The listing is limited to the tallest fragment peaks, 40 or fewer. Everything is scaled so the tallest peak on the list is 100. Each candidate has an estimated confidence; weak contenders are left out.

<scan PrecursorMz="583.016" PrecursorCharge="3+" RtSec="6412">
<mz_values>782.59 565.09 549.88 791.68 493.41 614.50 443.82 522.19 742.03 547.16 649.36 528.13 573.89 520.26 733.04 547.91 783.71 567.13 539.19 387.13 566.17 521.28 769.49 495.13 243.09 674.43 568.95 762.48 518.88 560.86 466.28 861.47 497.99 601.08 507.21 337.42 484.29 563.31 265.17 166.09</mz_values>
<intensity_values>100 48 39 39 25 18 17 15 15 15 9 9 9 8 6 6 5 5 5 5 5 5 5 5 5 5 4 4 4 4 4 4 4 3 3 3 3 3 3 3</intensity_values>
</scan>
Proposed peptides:
* [+304.2071]-AQAVVLVLEPGTVF (very likely, 90%)
Elemental formula: C76[13C]7H136N16[15N]2O22; Monoisotopic mass: 1746.0252 Da; Intensity explained: 65%; Backbone bonds with an ion: 7 of 13; From protein: Basigin (BSG, P35613); Protein positions: 130-143; Organism: Homo sapiens; Order not fixed by the main ion series: A1-V4, V5-L6, P10-T12
Identified fragments:
  166.09 y1
  265.17 y2
  443.82 b6^2
  493.41 b7^2
  520.26 y5
  547.16 a3
  549.88 b8^2
  614.50 b9^2
  649.36 y6
  674.43 b4
  733.04 b12-18^2
  742.03 b12^2
  762.48 y7
  782.59 b13-18^2
  791.68 b13^2
  861.47 y8

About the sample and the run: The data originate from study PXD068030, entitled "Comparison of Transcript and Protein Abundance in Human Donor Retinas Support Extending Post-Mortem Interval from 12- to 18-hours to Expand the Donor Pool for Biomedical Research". The sample analysed here came from Homo sapiens. The sample: material: retina (macular punch inferior to fovea); mixed in multiplex: post-mortem interval 12 h and 18 h, 7 donors; fraction: high pH fraction 28% acetonitrile. Proteins were subjected to digestion with trypsin. The mass spectrometer used was Orbitrap Eclipse, with CID as the fragmentation method. Fragments were measured at unit resolution, so match them within 0.5 m/z.